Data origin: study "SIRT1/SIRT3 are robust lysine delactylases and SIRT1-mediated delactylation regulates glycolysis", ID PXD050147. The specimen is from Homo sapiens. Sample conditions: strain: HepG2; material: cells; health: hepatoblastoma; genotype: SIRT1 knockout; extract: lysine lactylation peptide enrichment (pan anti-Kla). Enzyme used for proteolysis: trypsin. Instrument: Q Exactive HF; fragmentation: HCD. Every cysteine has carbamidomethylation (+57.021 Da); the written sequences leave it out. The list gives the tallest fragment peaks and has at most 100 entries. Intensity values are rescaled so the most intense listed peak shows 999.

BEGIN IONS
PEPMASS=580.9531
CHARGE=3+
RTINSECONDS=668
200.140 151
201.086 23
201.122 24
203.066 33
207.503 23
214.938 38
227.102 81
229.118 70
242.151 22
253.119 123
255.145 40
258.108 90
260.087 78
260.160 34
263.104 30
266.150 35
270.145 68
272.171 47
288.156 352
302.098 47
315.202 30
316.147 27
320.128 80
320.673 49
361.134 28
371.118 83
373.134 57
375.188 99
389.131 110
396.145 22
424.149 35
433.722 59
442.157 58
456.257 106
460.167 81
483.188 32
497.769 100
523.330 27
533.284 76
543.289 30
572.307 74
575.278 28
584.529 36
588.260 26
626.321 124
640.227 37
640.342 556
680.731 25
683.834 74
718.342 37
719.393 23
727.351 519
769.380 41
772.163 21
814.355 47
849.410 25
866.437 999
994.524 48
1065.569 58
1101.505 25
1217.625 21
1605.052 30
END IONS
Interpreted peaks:
- y8, 866.437
- y6, 640.342
- y14^2+, 727.351
- b2, 288.156
- internal-AK, 200.140
- y12^2+, 626.321
- internal-SDGE, 389.131
- y4, 456.257
- y9^2+, 497.769
- b3, 375.188
- internal-GEA, 258.108
- internal-PE, 227.102
- internal-SDG, 260.087
- y10^2+, 533.284
- y13^2+, 683.834
- b2-H2O, 270.145
- y8^2+, 433.722
- y10, 1065.569
- internal-DGEA, 373.134
- y6^2+, 320.673
- y9, 994.524
- y2, 272.171
- internal-DGE, 302.098
- y7, 769.380
- y2-NH3, 255.145
- y14-H2O^2+, 718.342
- a2, 260.160
- internal-SD, 203.066
- y5, 543.289
- parent-NH3^3+, 575.278
- b10, 1101.505
- y8-NH3, 849.410
- internal-EA, 201.086
Best candidate: SK(lac)SDGEAKPEPSPSPR
Estimated confidence: leaning, 75%
Observed mass: 1739.837 Da